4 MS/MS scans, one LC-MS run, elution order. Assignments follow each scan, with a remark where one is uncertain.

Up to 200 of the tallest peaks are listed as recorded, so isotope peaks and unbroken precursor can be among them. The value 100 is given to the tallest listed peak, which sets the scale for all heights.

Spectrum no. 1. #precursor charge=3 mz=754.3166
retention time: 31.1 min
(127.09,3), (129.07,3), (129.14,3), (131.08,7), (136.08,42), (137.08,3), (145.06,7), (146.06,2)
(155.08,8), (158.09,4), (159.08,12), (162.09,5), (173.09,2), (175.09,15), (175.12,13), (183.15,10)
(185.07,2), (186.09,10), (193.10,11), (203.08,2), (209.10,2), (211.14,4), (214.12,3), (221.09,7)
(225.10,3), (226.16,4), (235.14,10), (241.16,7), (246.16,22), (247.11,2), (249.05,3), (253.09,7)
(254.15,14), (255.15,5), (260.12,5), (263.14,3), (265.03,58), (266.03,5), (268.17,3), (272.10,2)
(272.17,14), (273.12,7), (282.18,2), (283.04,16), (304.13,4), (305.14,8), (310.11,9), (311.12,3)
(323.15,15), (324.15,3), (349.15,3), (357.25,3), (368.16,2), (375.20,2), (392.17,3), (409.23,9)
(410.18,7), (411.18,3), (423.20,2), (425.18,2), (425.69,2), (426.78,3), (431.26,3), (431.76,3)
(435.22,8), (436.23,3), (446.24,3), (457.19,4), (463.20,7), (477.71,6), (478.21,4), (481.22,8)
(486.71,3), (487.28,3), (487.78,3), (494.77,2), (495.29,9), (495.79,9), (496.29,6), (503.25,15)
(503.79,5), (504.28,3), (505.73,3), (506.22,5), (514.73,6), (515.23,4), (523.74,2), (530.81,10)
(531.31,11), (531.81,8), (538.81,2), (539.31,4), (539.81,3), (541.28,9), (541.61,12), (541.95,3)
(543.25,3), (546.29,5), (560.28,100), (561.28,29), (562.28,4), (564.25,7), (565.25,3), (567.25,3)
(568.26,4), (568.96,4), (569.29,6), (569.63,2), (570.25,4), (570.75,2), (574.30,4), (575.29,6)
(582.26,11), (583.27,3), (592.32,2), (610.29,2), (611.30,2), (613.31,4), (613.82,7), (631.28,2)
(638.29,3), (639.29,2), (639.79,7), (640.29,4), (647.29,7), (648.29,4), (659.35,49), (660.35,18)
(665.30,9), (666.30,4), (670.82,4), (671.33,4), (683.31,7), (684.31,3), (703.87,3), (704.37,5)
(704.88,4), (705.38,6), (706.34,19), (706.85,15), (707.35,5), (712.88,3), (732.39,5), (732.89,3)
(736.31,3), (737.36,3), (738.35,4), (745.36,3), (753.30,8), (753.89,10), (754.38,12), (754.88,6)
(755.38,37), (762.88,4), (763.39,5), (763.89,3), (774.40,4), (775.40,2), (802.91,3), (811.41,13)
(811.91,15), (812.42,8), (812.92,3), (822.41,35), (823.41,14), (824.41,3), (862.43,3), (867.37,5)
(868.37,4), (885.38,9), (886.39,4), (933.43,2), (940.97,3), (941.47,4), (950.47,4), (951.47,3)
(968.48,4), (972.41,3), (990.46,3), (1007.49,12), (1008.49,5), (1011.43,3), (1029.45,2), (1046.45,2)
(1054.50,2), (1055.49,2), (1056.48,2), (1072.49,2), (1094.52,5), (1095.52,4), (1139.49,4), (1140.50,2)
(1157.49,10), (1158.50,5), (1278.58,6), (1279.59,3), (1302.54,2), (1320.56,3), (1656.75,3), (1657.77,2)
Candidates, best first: no peptide assigned

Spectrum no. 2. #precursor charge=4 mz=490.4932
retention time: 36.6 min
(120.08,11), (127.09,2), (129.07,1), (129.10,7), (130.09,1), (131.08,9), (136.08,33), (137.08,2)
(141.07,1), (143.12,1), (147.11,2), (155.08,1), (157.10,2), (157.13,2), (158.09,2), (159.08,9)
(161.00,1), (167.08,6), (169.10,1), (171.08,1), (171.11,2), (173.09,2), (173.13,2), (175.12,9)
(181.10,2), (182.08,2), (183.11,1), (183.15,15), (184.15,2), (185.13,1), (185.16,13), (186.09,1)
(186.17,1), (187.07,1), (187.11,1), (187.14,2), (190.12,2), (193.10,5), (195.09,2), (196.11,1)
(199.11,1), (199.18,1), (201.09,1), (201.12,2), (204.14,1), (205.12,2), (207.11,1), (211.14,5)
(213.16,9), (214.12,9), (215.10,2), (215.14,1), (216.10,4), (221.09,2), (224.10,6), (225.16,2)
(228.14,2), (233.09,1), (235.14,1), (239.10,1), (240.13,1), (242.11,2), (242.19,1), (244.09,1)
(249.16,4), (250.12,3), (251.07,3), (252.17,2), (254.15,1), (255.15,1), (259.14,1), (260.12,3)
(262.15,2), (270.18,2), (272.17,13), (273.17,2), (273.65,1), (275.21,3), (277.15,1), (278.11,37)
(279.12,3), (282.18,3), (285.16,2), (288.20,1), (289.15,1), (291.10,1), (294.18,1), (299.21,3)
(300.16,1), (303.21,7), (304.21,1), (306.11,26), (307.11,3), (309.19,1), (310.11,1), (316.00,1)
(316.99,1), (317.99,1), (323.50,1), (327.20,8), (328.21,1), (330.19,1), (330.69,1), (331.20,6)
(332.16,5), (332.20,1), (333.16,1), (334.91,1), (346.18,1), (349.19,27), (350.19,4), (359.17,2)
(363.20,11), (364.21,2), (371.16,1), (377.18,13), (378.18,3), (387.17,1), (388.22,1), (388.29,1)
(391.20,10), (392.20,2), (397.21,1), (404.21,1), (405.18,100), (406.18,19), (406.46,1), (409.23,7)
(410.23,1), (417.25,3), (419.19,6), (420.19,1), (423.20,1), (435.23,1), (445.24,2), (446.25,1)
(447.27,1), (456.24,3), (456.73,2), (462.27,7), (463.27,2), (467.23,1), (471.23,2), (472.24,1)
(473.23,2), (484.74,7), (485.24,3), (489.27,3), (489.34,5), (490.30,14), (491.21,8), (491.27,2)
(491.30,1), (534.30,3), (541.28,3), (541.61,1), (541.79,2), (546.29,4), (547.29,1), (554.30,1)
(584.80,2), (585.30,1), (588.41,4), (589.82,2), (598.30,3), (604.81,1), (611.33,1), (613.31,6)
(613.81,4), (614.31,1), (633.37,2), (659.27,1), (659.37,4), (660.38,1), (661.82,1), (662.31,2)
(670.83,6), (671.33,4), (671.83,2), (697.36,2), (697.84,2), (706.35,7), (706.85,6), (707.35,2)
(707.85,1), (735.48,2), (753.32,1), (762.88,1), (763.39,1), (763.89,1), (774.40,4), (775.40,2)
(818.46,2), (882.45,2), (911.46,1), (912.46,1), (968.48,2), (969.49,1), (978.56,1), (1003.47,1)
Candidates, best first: no peptide assigned

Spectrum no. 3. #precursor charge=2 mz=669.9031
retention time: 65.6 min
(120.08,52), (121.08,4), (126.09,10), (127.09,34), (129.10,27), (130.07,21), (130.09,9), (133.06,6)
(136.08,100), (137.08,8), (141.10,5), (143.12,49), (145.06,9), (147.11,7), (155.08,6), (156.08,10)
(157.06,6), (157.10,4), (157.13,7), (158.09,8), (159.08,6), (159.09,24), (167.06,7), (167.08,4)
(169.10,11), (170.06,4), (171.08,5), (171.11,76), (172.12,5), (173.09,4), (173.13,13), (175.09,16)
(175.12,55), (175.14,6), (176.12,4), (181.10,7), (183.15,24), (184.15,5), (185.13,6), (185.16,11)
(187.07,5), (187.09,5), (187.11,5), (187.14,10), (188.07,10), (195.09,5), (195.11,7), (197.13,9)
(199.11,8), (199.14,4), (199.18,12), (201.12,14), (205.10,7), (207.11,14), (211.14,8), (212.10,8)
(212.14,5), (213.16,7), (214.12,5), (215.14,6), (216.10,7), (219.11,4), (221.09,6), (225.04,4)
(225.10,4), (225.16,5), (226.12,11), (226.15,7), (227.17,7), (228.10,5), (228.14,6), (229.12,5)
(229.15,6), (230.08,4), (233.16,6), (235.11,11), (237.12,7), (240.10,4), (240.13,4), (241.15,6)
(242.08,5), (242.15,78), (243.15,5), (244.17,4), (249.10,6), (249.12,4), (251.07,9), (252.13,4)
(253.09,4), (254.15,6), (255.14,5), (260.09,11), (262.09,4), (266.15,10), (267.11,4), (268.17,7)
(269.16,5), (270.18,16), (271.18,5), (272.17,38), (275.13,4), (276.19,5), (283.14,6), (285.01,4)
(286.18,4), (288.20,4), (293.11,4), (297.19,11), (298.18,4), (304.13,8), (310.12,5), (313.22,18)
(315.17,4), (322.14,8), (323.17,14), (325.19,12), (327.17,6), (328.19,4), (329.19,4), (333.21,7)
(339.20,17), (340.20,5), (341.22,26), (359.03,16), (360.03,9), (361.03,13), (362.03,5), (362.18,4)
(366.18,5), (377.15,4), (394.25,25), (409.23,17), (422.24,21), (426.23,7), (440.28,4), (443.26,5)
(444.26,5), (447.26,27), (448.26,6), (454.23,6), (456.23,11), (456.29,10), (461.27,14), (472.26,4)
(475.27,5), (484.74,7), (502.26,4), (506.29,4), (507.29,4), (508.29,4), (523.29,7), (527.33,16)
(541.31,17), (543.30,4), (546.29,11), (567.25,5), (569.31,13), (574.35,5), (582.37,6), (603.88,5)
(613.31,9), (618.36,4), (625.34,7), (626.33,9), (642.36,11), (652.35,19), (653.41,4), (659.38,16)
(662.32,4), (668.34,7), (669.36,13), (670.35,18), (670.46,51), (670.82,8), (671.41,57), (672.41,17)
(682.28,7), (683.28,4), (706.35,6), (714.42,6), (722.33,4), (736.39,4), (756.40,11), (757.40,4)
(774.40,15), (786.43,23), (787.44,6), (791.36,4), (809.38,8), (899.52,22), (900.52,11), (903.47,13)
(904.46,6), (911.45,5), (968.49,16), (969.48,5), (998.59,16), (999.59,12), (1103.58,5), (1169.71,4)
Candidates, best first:
  AVAVVIDPIQSVK - fairly high
Calculated monoisotopic mass: 1337.7919 Da
Bond coverage: 9 of 12
Taxon: Salpingoeca rosetta
Assignments: y1-H2O 129.10, y1-NH3 130.09, a2 143.12, y1 147.11, b2 171.11, b2 13C 172.12, y2-NH3 229.15, b3 242.15, b3 13C 243.15, int. VAV 270.18, a4 313.22, int. QSV 315.17, y3 333.21, int. PIQ 339.20, b4 341.22, int. PIQS 426.23, b5 440.28, y4-H2O 443.26, int. DPIQ 454.23, y4 461.27, y5 574.35, y7 786.43, y7 13C 787.44, y8 899.52, y8 13C 900.52, y9 998.59, y9 13C 999.59

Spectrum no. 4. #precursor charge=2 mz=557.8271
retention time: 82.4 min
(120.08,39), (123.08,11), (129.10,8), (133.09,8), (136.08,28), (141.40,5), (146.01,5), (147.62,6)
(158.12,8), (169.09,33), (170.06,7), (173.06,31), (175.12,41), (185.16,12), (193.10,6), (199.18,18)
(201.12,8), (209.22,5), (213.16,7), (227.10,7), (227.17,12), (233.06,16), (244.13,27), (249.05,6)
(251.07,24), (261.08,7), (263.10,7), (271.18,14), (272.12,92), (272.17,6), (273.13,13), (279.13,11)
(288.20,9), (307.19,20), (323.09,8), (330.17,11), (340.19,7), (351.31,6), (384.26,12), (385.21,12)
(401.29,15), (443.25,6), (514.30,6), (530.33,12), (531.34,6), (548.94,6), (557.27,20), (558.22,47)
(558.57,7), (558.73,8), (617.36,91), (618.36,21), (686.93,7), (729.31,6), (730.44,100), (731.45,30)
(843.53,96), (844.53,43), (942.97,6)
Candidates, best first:
  DGVLLSELLR - high
Calculated monoisotopic mass: 1113.6394 Da
Bond coverage: 8 of 9
Taxon: Salpingoeca rosetta
Assignments: b2 173.06, y1 175.12, int. VL-CO 185.16, int. LL-CO 199.18, int. LS 201.12, int. VL 213.16, int. LL 227.17, a3 244.13, y2-NH3 271.18, b3 272.12, b3 13C 273.13, y2 288.20, int. LSE 330.17, y3-NH3 384.26, b4 385.21, y3 401.29, int. LLSE 443.25, y4 530.33, y5 617.36, y5 13C 618.36, y6 730.44, y6 13C 731.45, y7 843.53, y7 13C 844.53

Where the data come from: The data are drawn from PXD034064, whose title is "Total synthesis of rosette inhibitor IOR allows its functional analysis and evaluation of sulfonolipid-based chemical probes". Digest: trypsin.